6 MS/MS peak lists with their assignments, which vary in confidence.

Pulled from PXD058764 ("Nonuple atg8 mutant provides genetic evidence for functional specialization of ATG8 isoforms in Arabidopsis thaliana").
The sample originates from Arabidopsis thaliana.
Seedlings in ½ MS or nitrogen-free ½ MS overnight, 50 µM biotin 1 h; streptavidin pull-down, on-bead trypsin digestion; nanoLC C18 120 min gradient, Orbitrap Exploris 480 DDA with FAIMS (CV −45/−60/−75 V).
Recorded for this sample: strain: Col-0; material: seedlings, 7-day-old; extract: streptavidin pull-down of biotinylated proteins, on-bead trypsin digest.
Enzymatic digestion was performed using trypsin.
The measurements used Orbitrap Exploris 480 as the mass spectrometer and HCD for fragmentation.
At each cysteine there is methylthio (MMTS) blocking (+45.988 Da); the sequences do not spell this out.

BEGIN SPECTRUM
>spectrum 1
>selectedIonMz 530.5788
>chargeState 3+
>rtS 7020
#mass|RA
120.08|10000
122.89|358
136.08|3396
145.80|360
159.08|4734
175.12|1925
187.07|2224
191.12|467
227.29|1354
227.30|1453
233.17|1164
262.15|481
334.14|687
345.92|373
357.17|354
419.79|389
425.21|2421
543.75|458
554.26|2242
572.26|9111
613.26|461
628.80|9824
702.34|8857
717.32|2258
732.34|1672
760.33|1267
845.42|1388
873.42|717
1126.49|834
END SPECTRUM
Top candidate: unidentified

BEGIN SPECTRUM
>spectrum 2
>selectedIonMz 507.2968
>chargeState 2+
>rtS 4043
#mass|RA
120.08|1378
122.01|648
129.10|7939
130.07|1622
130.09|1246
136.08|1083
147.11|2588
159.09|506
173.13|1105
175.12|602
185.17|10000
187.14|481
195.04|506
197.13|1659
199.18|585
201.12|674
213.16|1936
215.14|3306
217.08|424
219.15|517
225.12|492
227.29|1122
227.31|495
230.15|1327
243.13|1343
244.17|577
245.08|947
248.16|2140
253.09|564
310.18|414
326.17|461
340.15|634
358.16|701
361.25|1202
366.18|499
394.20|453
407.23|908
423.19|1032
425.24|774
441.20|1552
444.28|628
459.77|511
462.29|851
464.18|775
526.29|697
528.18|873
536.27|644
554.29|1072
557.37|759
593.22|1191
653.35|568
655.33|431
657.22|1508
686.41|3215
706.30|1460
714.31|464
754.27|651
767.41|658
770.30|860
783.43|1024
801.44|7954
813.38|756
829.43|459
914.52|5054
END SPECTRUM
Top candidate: VLDELT[Dehydrated]LTK - moderate, 65% / VLDE[Dehydrated]LTLTK - very weak, 15% / VLD[Dehydrated]ELTLTK - very weak, 5%
These differ only in where the modification sits.
Assigned peaks, taking the likeliest candidate: 129.10 -> y(1)-H2O | 130.09 -> y(1)-NH3 | 147.11 -> y(1) | 185.17 -> a(2) | 187.14 -> int LT-CO | 197.13 -> int LT[Dehydrated] | 213.16 -> b(2) | 215.14 -> int LT | 217.08 -> int DE-CO | 225.12 -> int EL-H2O | 230.15 -> y(2)-H2O | 243.13 -> int EL | 245.08 -> int DE | 248.16 -> y(2) | 310.18 -> b(3)-H2O | 326.17 -> int ELT[Dehydrated] | 340.15 -> int LDE-H2O | 358.16 -> int LDE | 361.25 -> y(3) | 441.20 -> int DELT[Dehydrated] | 444.28 -> y(4) | 557.37 -> y(5) | 653.35 -> b(6) | 686.41 -> y(6) | 783.43 -> y(7)-H2O | 801.44 -> y(7) | 914.52 -> y(8)

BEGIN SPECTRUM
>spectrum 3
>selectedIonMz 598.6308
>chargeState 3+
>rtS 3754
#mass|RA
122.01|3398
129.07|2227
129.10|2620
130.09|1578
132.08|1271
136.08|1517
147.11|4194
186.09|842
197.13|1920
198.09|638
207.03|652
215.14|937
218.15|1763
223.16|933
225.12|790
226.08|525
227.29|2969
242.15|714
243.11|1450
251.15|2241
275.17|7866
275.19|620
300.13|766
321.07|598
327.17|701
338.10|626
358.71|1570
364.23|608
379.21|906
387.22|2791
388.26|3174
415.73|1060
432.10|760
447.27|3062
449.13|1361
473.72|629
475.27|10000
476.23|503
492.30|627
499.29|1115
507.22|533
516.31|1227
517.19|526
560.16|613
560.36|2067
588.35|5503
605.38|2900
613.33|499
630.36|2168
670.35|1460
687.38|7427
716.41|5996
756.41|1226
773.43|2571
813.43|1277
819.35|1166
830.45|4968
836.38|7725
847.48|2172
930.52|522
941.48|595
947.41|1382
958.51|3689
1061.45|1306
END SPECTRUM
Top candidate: [Glu->pyro-Glu]-EILHIQGGQCGNQIGAK - moderate, 75%
Assigned peaks: 129.07 -> int GA | 129.10 -> y(1)-H2O | 130.09 -> y(1)-NH3 | 147.11 -> y(1) | 186.09 -> int QG | 197.13 -> a(2) | 207.03 -> int CG | 218.15 -> y(2) | 223.16 -> int LH-CO | 225.12 -> b(2) | 242.15 -> int IQ | 243.11 -> int NQ | 251.15 -> int LH | 275.17 -> y(3) | 300.13 -> int GNQ | 321.07 -> int CGN | 358.71 -> b(6)²⁺ | 364.23 -> int ILH | 379.21 -> int HIQ | 387.22 -> b(7)²⁺ | 388.26 -> y(4) | 415.73 -> b(8)²⁺ | 447.27 -> a(4) | 449.13 -> int QCGN | 475.27 -> b(4) | 492.30 -> int LHIQ | 499.29 -> y(5)-NH3 | 516.31 -> y(5) | 560.36 -> a(5) | 588.35 -> b(5) | 613.33 -> y(6)-NH3 | 630.36 -> y(6) | 670.35 -> y(7)-NH3 | 687.38 -> y(7) | 716.41 -> b(6) | 756.41 -> b(7)-NH3 | 773.43 -> b(7) | 813.43 -> b(8)-NH3 | 819.35 -> y(8)-NH3 | 830.45 -> b(8) | 836.38 -> y(8) | 930.52 -> a(9) | 941.48 -> b(9)-NH3 | 947.41 -> y(9)-NH3 | 958.51 -> b(9) | 1061.45 -> y(11)-NH3

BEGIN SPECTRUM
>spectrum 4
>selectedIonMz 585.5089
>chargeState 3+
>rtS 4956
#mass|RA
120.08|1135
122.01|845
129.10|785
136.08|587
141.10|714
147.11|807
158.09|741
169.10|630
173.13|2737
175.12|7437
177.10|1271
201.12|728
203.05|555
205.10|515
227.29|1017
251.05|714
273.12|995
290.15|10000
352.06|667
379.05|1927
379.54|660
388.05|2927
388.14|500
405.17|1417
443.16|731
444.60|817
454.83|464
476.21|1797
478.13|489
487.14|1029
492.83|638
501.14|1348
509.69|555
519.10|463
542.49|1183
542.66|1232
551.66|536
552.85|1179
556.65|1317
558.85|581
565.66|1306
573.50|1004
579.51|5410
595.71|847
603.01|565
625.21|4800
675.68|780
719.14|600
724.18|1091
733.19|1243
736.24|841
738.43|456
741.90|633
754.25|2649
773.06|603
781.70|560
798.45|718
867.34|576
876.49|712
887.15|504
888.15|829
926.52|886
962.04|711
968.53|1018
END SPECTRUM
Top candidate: ECCHGDLLECADDR + a calcium ion in place of two protons (+37.947 Da) (site open) - strong, 90%
Assigned peaks: 158.09 -> y(1)-NH3 | 175.12 -> y(1) | 251.05 -> a(2) | 273.12 -> y(2)-NH3 | 290.15 -> y(2) | 379.05 -> b(6)-H2O²⁺ | 388.05 -> b(6)²⁺ | 388.14 -> y(3)-NH3 | 405.17 -> y(3) | 443.16 -> y(11)³⁺ | 444.60 -> b(7)²⁺ | 476.21 -> y(4) | 492.83 -> y(12)³⁺ | 501.14 -> b(8)²⁺ | 542.49 -> y(13)³⁺ | 556.65 -> b(9)-H2O²⁺ | 565.66 -> b(9)²⁺ | 579.51 -> precursor-H2O³⁺ | 595.71 -> y(10)²⁺ | 625.21 -> y(5) | 675.68 -> b(11)²⁺ | 724.18 -> b(12)-H2O²⁺ | 733.19 -> b(12)²⁺ | 736.24 -> y(6)-H2O | 754.25 -> y(6) | 781.70 -> b(13)-H2O²⁺ | 867.34 -> y(7)

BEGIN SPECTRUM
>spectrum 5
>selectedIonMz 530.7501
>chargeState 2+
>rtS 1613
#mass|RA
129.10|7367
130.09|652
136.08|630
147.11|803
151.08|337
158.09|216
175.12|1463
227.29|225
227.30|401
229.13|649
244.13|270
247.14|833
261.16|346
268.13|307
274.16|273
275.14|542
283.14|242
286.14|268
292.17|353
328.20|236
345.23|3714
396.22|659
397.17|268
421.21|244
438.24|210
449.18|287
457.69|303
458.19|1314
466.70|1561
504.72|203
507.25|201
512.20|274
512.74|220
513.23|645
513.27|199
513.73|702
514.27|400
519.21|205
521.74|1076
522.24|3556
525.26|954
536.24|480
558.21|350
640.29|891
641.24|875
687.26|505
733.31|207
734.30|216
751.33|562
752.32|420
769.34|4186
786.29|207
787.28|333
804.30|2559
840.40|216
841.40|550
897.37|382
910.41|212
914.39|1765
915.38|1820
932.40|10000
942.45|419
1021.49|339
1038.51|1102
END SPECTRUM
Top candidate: KYEDEINK with a sodium ion in place of a proton (+21.982 Da) (unlocalised) - strong, 90%
Assigned peaks: 129.10 -> y(1)-H2O | 130.09 -> y(1)-NH3 | 136.08 -> imm Y | 147.11 -> y(1) | 244.13 -> y(2)-NH3 | 261.16 -> y(2) | 274.16 -> b(2)-H2O | 275.14 -> b(2)-NH3 | 292.17 -> b(2) | 421.21 -> b(3) | 449.18 -> b(7)-NH3²⁺ | 457.69 -> b(7)²⁺ | 458.19 -> y(7)-NH3²⁺ | 466.70 -> y(7)²⁺ | 507.25 -> y(4)-H2O | 519.21 -> b(4)-NH3 | 521.74 -> precursor-H2O²⁺ | 522.24 -> precursor-NH3²⁺ | 525.26 -> y(4) | 536.24 -> b(4) | 640.29 -> y(5) | 687.26 -> b(5) | 751.33 -> y(6)-H2O | 752.32 -> y(6)-NH3 | 769.34 -> y(6) | 897.37 -> b(7)-NH3 | 914.39 -> b(7) | 915.38 -> y(7)-NH3 | 932.40 -> y(7)

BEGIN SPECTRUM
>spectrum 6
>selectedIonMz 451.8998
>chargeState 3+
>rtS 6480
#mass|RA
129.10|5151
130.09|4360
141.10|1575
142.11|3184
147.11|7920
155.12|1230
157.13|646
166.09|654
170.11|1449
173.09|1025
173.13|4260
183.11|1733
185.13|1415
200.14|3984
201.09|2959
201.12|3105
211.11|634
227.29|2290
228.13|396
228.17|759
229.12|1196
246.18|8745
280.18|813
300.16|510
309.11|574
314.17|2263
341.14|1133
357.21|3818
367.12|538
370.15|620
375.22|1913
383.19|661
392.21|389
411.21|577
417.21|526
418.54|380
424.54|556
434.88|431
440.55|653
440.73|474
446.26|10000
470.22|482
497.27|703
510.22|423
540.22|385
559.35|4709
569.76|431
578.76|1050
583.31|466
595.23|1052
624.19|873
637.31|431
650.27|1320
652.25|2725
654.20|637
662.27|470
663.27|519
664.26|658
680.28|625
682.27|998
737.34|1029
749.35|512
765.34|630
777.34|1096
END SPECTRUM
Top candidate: NLDLDSIIAEVK and an aluminium ion in place of three protons (+23.958 Da), position not fixed by the fragments - strong, 90%
Assigned peaks: 129.10 -> y(1)-H2O | 130.09 -> y(1)-NH3 | 147.11 -> y(1) | 157.13 -> int IA-CO | 173.09 -> int AE-CO | 173.13 -> int SI-CO | 183.11 -> int SI-H2O | 185.13 -> int IA | 200.14 -> a(2) | 201.09 -> int AE | 201.12 -> int SI | 211.11 -> b(2)-NH3 | 228.13 -> b(2) | 228.17 -> y(2)-H2O | 229.12 -> int LD | 246.18 -> y(2) | 280.18 -> y(5)²⁺ | 300.16 -> int AEV | 314.17 -> int IAE | 357.21 -> y(3)-H2O | 375.22 -> y(3) | 440.73 -> y(8)-H2O²⁺ | 446.26 -> y(4) | 497.27 -> y(9)-H2O²⁺ | 559.35 -> y(5) | 595.23 -> b(5) | 664.26 -> b(6)-H2O | 682.27 -> b(6) | 777.34 -> b(7)-H2O